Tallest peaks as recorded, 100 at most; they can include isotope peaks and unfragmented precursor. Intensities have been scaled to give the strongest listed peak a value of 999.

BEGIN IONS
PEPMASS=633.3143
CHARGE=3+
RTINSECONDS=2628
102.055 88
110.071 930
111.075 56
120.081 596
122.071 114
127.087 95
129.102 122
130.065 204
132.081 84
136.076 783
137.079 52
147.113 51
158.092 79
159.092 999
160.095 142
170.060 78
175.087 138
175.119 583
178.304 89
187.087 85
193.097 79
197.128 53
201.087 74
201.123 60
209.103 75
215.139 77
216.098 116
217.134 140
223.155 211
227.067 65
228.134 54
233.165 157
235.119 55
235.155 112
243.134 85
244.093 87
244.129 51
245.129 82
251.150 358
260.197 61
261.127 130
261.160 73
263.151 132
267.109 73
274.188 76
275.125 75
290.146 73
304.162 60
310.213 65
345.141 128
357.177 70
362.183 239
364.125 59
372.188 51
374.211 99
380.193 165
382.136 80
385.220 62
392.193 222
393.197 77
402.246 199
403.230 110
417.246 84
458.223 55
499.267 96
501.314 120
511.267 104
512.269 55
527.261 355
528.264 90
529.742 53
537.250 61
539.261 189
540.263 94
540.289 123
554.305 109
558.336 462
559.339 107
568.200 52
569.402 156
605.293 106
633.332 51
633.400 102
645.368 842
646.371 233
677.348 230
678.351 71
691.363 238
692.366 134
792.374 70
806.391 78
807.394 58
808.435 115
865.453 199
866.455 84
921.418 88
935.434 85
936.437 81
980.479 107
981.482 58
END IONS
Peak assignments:
102.055,immonium E
120.081,immonium F
136.076,immonium Y
137.079,immonium Y isotope
158.092,y1-NH3
175.119,y1
233.165,a2
244.129,internal SGV
261.160,b2
274.188,y2
345.141,internal TNE
357.177,internal NEL
372.188,internal SGVQ
385.220,y3-NH3
402.246,y3
458.223,internal LTNE
501.314,y4
558.336,y5
559.339,y5 isotope
605.293,b5
645.368,y6
646.371,y6 isotope
808.435,y7
865.453,y8
866.455,y8 isotope
980.479,y9
981.482,y9 isotope
Sequences that fit: {"FLTNELAEDGYSGVQVR": "near certain, 99%"}
Formula: C83H128N22O29 | Theoretical neutral mass: 1896.9218 Da | Error: -0.4 ppm | Explained intensity: 37% | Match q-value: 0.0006 | Precursor neutral mass: 1896.921 Da | Order not fixed by the main ion series: F1-L2, T3-E5, L6-E8

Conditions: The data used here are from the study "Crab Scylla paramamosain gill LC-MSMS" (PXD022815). Source organism: Scylla paramamosain. The protein sample was treated with trypsin for digestion. Setup: Orbitrap Fusion Lumos, HCD.